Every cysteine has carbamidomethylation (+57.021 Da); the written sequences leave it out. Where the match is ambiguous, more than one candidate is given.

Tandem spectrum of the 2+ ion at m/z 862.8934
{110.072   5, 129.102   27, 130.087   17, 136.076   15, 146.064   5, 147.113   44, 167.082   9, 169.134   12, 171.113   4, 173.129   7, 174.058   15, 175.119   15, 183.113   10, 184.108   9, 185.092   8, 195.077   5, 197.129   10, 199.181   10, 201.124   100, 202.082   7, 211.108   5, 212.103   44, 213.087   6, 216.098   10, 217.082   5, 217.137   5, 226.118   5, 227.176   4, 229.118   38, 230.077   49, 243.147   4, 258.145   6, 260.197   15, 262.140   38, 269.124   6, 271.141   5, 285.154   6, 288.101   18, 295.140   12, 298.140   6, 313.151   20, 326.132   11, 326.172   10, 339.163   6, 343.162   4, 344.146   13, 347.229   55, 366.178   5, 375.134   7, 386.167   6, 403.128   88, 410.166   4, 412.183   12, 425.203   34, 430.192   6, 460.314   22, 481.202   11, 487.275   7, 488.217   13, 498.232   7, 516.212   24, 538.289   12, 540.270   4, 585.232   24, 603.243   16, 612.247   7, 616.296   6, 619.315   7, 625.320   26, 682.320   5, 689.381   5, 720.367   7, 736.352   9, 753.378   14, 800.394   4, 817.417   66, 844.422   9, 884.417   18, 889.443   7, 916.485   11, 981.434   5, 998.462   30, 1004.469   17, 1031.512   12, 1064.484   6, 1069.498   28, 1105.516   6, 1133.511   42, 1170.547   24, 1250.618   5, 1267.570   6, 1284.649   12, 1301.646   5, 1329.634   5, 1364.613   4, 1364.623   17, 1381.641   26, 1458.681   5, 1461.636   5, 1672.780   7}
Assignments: {"y1-H2O": 129.102, "y1-NH3": 130.087, "immonium Y": 136.076, "y1": 147.113, "a2": 201.124, "b2-H2O": 211.108, "b2": 229.118, "y2": 262.140, "internal PNT-H2O": 295.140, "internal PNT": 313.151, "b3-H2O": 326.132, "internal LDP": 326.172, "b3": 344.146, "y3": 425.203, "internal PNTAN": 498.232, "y4": 538.289, "y5": 625.320, "y12-H2O++": 682.320, "y6-NH3": 736.352, "y6": 753.378, "y7": 884.417, "y8-NH3": 981.434, "y8": 998.462, "y9": 1069.498, "y10": 1170.547, "y11-NH3": 1267.570, "y12-NH3": 1364.613, "y12": 1381.641}
First choice: DLDPNTANMQSLYDK [very strong]
Modifications: none
Elemental formula: C72H113N19O28S
Error: -0.0 ppm
Matched intensity: 39%
Bond coverage: 12 of 14
Protein: Rab GDP dissociation inhibitor (LOC118263272, A0A2H1WXM1)
Organism: Spodoptera frugiperda
Precursor neutral mass: 1723.772 Da
Order not shown by the fragments: D1-L2, P4-N5

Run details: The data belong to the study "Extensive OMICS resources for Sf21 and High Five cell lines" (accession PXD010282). The study covers Spodoptera frugiperda and Trichoplusia ni. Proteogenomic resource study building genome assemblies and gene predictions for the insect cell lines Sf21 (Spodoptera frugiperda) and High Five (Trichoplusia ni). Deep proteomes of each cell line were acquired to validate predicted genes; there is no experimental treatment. Protein digestion was performed with trypsin. Peaks come from MaxQuant's processed lists, in which most multiply charged fragments are given as 1+.